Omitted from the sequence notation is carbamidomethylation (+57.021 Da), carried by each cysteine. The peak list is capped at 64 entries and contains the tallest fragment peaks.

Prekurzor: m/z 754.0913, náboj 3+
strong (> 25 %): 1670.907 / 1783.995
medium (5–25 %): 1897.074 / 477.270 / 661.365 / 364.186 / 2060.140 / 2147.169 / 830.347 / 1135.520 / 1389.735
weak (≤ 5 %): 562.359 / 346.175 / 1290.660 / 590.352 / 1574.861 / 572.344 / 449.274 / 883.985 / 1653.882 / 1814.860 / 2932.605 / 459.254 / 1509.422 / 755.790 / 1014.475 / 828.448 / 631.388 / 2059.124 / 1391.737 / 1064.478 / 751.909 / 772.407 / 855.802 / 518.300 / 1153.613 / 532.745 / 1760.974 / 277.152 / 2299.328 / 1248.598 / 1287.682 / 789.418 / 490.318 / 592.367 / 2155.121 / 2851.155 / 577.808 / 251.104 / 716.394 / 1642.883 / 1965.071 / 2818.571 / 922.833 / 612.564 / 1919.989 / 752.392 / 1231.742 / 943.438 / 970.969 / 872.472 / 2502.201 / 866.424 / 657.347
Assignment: LSYLLPAIVHINHQPFLER
Conf.: near certain, 99%
PTMs: none
Cleavages seen: 11 of 18
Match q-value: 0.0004
Neutral mass: 2259.252 Da
Peak assignments:
- y(14), 1670.91
- y(15), 1784.00
- y(16), 1897.07
- b(4), 477.27
- y(5), 661.37
- b(3), 364.19
- y(17), 2060.14
- y(18), 2147.17
- y(11), 1389.74
- a(5), 562.36
- b(3)-18, 346.18
- y(10), 1290.66
- b(5), 590.35
- b(5)-18, 572.34
- a(4), 449.27
- y(15)-17(2+), 883.99
- y(14)-17, 1653.88
- b(4)-18, 459.25
- int(PAIVHI), 631.39
- y(12)(2+), 751.91
- y(9), 1153.61
- int(YL), 277.15
- y(6), 789.42
- int(SY), 251.10
- y(18)(3+), 716.39

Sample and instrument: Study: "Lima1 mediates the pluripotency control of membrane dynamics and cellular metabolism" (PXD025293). Biological source: Mus musculus. The protease here was trypsin. The instrument in this experiment was timsTOF Pro. Fragments with a clear isotope pattern were recalculated as singly charged ions.